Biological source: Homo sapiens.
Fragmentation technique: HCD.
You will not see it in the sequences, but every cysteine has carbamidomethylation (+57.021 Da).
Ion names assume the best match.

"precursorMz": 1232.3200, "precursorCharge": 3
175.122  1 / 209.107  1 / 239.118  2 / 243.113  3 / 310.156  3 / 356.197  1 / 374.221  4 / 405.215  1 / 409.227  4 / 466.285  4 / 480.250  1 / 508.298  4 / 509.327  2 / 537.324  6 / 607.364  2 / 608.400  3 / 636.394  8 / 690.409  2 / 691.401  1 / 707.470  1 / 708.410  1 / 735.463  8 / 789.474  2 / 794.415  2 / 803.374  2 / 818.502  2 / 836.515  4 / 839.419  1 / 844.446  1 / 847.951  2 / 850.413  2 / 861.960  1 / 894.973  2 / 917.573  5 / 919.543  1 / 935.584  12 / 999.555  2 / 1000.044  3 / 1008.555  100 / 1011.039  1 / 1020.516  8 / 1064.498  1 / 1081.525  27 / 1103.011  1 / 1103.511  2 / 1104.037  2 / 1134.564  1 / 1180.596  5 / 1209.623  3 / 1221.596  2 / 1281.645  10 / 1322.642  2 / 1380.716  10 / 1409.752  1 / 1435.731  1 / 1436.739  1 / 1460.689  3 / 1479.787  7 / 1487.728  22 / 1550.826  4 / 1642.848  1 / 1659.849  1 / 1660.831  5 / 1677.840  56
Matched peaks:
175.122,y1
374.221,y3
1081.525,y9
1180.596,y10
1281.645,y11
1380.716,y12
1479.787,y13
1550.826,y14
844.446,y15(2+)
894.973,y16(2+)
1008.555,y18(2+)
1064.498,y9-NH3
999.555,y18-H2O(2+)
1000.044,y18-NH3(2+)
209.107,internal HA
239.118,internal TH
310.156,internal THA
409.227,internal VTHA
466.285,internal KVTH
Match: VLTKM[Oxidation]KETAEAYLGKKVTHAVVTVPAYFNDAQR
ID confidence: 0.90
Modifications: oxidation on M5
Elemental formula: C166H268N44O49S
Calculated monoisotopic mass: 3693.9553 Da
Error: -4.6 ppm
Share of listed intensity explained: 50%
Bond coverage: 11 of 32
Organism: Homo sapiens
Measured neutral mass: 3693.938 Da
Residues whose order the peaks leave open: V1-K15, K16-V17, P25-D30, A31-Q32